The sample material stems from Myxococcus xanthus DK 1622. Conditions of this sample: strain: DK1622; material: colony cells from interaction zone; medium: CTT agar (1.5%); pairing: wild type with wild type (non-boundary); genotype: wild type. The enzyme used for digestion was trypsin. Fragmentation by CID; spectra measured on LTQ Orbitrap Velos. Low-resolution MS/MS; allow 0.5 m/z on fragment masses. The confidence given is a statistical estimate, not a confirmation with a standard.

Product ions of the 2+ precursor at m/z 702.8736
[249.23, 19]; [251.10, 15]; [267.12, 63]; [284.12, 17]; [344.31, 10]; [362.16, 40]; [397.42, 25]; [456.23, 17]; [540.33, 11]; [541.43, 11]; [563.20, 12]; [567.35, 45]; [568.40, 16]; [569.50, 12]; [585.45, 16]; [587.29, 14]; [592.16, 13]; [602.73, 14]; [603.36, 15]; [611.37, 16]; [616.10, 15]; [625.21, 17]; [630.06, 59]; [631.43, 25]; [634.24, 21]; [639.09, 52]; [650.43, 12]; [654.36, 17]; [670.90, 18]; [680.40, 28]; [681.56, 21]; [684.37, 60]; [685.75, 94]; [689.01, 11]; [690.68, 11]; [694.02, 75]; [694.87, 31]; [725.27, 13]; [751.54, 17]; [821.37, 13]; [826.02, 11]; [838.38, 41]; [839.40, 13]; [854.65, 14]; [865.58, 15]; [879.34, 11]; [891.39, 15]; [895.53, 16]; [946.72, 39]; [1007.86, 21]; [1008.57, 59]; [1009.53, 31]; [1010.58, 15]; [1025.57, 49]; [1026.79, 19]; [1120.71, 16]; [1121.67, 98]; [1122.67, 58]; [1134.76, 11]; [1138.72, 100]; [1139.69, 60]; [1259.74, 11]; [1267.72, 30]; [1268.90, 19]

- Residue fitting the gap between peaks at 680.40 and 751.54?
  The match is alanine (A): gap 71.14, residue mass 71.04.

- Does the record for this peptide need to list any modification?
  Affirmative: carbamidomethylation on C4.

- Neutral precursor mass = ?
  Taking the proton mass 1.00728 off the m/z and then multiplying by 2 gives 1403.733 Da.

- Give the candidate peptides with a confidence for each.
  1. HELC(+57.02)NALGILHK (confident)

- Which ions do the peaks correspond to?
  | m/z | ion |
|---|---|
| 284.12 | y2 |
| 397.42 | y3 |
| 567.35 | y5 |
| 680.40 | y6 |
| 751.54 | y7 |
| 865.58 | y8 |
| 1025.57 | y9 |
| 1138.72 | y10 |
| 1267.72 | y11 |
| 267.12 | b2 |
| 540.33 | b4 |
| 654.36 | b5 |
| 725.27 | b6 |
| 838.38 | b7 |
| 895.53 | b8 |
| 1008.57 | b9 |
| 1121.67 | b10 |
| 630.06 | b11^2 |
| 362.16 | b3-H2O |
| 821.37 | b7-NH3 |
| 694.02 | precursor-H2O^2 |
| 568.40 | y5 isotope |
| 839.40 | b7 isotope |
| 1009.53 | b9 isotope |
| 1122.67 | b10 isotope |
| 1139.69 | y10 isotope |
| 1268.90 | y11 isotope |

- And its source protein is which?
  Alkyl hydroperoxide reductase C (ahpC, Q1DC07), residues 106 to 117.

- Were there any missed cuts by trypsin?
  The peptide contains none.

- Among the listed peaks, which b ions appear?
  b2, b4, b5, b6, b7, b8, b9, b10 and b11.